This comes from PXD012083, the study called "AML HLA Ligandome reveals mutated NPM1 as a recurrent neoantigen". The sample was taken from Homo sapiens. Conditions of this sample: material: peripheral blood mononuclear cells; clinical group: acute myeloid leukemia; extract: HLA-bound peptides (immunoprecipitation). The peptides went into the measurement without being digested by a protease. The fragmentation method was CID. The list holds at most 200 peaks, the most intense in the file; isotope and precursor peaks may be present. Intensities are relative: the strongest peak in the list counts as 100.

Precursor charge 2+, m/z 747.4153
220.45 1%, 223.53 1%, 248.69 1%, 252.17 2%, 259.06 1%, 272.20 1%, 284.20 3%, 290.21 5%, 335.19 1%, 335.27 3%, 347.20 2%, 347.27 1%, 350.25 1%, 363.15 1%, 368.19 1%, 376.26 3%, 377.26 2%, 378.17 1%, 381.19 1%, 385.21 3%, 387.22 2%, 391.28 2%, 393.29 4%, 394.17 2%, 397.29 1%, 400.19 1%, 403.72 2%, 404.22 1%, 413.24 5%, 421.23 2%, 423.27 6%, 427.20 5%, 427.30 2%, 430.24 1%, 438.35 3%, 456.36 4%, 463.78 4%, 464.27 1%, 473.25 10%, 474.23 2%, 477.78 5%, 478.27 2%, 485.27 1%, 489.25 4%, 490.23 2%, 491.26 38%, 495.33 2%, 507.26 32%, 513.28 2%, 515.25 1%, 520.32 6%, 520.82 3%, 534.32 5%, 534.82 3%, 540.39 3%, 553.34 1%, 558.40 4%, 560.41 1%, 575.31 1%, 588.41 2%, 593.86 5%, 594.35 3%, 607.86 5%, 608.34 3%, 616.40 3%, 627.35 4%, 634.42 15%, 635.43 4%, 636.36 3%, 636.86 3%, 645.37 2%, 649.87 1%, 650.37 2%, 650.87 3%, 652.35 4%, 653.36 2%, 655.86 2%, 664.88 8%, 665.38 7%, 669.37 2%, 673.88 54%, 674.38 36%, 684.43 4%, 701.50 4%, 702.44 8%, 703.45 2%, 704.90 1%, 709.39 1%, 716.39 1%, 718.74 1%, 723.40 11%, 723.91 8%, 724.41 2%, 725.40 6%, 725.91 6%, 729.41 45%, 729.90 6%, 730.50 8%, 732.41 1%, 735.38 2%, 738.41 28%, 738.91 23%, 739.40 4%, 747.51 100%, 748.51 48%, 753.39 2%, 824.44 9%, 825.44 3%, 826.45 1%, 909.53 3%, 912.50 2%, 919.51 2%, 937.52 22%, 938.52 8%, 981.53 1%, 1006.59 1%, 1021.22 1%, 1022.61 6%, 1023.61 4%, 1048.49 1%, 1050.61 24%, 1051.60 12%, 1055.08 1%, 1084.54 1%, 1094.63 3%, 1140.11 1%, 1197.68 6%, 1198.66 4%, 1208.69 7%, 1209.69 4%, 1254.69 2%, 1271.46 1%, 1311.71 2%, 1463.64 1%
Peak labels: 427.20 -> y4; 981.53 -> y9; 1094.63 -> y10; 1208.69 -> y11; 400.19 -> b3; 513.28 -> b4; 669.37 -> b5; 421.23 -> b7 2+; 477.78 -> b8 2+; 534.32 -> b9 2+; 607.86 -> b10 2+; 636.36 -> b11 2+; 664.88 -> b12 2+; 673.88 -> y12-H2O 2+; 652.35 -> b5-NH3; 753.39 -> b6-NH3; 824.44 -> b7-NH3; 937.52 -> b8-NH3; 1050.61 -> b9-NH3; 1197.68 -> b10-NH3; 1254.69 -> b11-NH3; 627.35 -> b11-H2O 2+; 1311.71 -> b12-NH3; 655.86 -> b12-H2O 2+; 738.41 -> p-H2O 2+; 534.82 -> b9 2+ 13C; 636.86 -> b11 2+ 13C; 653.36 -> b5-NH3 13C; 665.38 -> b12 2+ 13C; 674.38 -> y12-H2O 2+ 13C; 738.91 -> p-H2O 2+ 13C; 825.44 -> b7-NH3 13C; 826.45 -> b7-NH3 13C2; 938.52 -> b8-NH3 13C; 1051.60 -> b9-NH3 13C; 1209.69 -> y11 13C
Rank 1: (ac)-SRNLRTALIFGGF
How sure: 99%
Monoisotopic mass: 1492.8150 Da
Precursor error: +0.7 ppm
Intensity explained: 37%
Bond coverage: 10 of 12
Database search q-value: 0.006
Species: Homo sapiens
Neutral mass: 1492.816 Da